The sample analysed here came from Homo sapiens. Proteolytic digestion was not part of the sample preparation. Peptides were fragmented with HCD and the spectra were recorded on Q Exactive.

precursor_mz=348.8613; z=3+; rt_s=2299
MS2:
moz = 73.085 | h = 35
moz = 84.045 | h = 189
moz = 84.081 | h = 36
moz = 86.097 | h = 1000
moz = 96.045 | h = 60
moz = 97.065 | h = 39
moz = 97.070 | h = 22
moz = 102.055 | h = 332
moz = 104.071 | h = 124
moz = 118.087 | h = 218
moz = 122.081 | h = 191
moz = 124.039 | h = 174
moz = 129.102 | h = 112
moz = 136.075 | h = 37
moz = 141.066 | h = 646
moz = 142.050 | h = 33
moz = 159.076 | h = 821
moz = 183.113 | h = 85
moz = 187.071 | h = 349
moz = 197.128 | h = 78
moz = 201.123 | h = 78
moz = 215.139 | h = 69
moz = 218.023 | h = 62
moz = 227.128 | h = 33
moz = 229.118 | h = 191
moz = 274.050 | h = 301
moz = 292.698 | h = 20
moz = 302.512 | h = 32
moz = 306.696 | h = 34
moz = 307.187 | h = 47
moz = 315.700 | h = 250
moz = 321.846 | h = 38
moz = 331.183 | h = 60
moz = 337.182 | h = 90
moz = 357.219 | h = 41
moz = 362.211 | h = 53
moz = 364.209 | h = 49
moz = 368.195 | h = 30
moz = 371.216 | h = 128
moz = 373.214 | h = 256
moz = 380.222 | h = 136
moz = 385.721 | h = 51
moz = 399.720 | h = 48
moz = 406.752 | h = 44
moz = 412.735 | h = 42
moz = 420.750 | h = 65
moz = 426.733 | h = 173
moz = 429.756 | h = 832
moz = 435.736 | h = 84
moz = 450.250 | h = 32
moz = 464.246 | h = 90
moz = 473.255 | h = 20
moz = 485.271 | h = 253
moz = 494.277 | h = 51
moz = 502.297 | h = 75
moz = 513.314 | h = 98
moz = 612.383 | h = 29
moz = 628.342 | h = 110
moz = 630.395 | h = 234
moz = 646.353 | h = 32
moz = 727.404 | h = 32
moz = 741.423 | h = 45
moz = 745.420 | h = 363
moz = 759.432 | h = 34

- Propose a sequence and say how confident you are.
  GEIDKRVEV (secure, 99%)

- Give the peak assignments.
  86.097: imm. L/I
429.756: y7++
159.076: a2
745.420: y6
187.071: b2
102.055: imm. E
373.214: y6++
485.271: y4-NH3
315.700: y5++
630.395: y5
118.087: y1
229.118: y2-H2O
84.045: imm. E-H2O
513.314: int. IDKR
464.246: b8++
502.297: y4
420.750: y7-H2O++
494.277: y8++
364.209: y6-H2O++
307.187: y5-NH3++
84.081: imm. K-NH3
306.696: y5-H2O++
727.404: y6-H2O
612.383: y5-H2O

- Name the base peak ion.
  m/z 86.097, ion imm. L/I, the immonium ion of leucine or isoleucine.

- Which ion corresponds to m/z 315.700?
  m/z 315.700 is labelled y5++, which refers to the last 5 residues (KRVEV), charge 2+.

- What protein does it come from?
  Cytoplasmic polyadenylation element-binding protein 4 (CPEB4, Q17RY0), residues 649 to 657.